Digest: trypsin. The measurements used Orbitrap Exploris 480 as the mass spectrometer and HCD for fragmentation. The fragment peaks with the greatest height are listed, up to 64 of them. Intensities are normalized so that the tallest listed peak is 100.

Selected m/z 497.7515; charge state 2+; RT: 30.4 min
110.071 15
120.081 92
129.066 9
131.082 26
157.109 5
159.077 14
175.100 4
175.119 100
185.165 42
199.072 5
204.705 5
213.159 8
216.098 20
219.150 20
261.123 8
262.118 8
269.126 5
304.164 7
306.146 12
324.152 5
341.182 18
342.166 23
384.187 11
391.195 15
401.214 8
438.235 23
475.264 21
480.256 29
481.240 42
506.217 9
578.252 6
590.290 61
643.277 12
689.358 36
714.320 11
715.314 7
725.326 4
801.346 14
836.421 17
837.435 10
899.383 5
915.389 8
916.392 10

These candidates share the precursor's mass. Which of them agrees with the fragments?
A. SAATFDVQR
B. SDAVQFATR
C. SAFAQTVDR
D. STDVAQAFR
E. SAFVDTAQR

Select E (SAFVDTAQR).

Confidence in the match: 99%
Peak assignments: 120.081: immonium F | 131.082: a2 | 157.109: y1-H2O | 159.077: b2 | 175.119: y1 | 306.146: b3 | 475.264: y4 | 590.290: y5 | 689.358: y6 | 836.421: y7